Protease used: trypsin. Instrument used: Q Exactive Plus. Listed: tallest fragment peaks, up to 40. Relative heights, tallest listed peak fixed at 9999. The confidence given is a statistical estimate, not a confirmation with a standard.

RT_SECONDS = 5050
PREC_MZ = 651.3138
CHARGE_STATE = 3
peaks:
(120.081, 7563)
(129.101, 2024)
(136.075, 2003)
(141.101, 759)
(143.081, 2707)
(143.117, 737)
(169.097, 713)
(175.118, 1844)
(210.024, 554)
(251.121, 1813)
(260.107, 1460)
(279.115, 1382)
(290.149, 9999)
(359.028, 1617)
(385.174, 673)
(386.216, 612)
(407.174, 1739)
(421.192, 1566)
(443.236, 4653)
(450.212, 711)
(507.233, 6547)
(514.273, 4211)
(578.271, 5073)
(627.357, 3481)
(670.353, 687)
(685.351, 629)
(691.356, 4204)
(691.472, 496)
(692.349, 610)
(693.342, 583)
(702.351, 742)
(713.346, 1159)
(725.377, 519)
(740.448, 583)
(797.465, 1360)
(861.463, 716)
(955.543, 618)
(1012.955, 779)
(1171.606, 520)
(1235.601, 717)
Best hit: [Carbamyl]-VFMQPASEGTGIIAGGAM[Oxidation]R, probability 85%
Elemental formula: C82H134N24O27S2
Theoretical neutral mass: 1950.9292 Da
Precursor error: -4.9 ppm
Intensity explained: 84%
Measured neutral mass: 1950.920 Da
Residues the ladder does not order: P5-A6, S7-T10, G11-I12, G16-M18
Labelled peaks: 290.15 [b2+], 120.08 [imm(F)], 507.23 [y5+], 578.27 [y6+], 443.24 [y5-CH4SO+], 514.27 [y6-CH4SO+], 691.36 [y7+], 627.36 [y7-CH4SO+], 143.08 [b1+], 175.12 [y1+], 251.12 [internal FM-CO], 407.17 [internal FMQ], 421.19 [b3+], 260.11 [internal MQ], 279.12 [internal FM], 797.47 [y9-CH4SO+], 141.10 [internal PA-CO], 702.35 [y15++], 1235.60 [y13+], 861.46 [y9+], 169.10 [internal PA], 450.21 [y4+], 670.35 [y15-CH4SO++], 385.17 [internal PASE], 386.22 [y4-CH4SO+], 693.34 [y15-H2O++], 1171.61 [y13-CH4SO+]